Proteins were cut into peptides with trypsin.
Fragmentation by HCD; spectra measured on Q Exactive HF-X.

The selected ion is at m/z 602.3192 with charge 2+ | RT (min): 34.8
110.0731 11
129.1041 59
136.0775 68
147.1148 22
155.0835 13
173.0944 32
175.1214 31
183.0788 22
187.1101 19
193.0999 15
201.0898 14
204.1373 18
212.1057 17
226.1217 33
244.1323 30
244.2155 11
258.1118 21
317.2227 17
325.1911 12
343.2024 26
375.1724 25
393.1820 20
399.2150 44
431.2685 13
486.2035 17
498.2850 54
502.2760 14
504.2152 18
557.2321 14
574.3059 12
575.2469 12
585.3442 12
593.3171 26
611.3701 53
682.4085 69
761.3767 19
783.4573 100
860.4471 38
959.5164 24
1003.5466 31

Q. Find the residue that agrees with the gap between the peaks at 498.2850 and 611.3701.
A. The difference is 113.0851, which corresponds to leucine or isoleucine (L/I), residue mass 113.0841.

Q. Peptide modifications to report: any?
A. Nope.

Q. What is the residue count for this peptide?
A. 11 amino acid residues.

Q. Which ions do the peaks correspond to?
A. 783.4573 -> y7, 682.4085 -> y6, 136.0775 -> immonium Y, 498.2850 -> y4, 611.3701 -> y5, 399.2150 -> y3, 173.0944 -> a2, 1003.5466 -> y9, 175.1214 -> y1, 593.3171 -> precursor-H2O++, 183.0788 -> b2-H2O, 258.1118 -> b3, 393.1820 -> internal AGYT, 187.1101 -> internal VS, 504.2152 -> b5-H2O, 201.0898 -> b2, 502.2760 -> y9++, 110.0731 -> immonium H

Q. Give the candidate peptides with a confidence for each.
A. {"EAGYTAIVSHR": 0.99}